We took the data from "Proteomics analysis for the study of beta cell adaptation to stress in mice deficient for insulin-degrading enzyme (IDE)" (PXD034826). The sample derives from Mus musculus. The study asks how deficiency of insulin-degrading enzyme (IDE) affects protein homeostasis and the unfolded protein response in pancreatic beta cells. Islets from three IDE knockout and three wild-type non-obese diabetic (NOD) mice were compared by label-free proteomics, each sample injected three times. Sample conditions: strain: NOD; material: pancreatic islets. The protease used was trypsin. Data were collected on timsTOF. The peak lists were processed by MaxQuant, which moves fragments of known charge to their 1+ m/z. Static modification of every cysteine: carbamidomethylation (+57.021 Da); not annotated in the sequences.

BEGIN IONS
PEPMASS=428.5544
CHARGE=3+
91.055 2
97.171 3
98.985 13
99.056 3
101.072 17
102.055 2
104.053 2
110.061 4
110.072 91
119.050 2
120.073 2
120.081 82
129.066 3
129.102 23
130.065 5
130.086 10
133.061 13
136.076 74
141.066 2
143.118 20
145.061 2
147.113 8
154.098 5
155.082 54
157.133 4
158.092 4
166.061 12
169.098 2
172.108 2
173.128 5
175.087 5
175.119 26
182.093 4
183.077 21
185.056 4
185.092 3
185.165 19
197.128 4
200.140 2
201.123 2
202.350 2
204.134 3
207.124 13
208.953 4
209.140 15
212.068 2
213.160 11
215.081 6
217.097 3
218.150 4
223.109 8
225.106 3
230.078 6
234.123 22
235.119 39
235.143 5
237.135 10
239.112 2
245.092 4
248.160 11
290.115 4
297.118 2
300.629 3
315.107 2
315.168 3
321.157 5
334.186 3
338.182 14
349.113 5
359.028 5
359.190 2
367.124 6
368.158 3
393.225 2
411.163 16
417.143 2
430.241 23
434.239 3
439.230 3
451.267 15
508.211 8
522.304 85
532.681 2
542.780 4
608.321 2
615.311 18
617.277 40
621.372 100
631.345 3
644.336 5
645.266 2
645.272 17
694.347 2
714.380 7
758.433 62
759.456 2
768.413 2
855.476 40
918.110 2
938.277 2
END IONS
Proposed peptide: QADNPHVALYR
Certainty: firm, 99%
PTMs: none | Explained intensity: 55% | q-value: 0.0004 | From protein: Hypoxia up-regulated protein 1 (Hyou1, Q9JKR6) | Position in protein: 107-117 | Protein's organism: Mus musculus | Measured neutral mass: 1282.641 Da | Stretches of unproven order: Q1-A2, D3-N4
Fragment ions:
175.119	y1
338.182	y2
451.267	y3
522.304	y4
621.372	y5
758.433	y6
855.476	y7
542.780	y9++
158.092	y1-NH3
321.157	y2-NH3
434.239	y3-NH3
182.093	b2-H2O
183.077	b2-NH3
297.118	b3-H2O
411.163	b4-H2O
508.211	b5-H2O
645.272	b6-H2O
101.072	a1
172.108	a2
207.124	PH-CO internal
209.140	HV-CO internal
230.078	DN internal
235.119	PH internal
237.135	HV internal
334.186	PHV internal
110.072	imm(H)
136.076	imm(Y)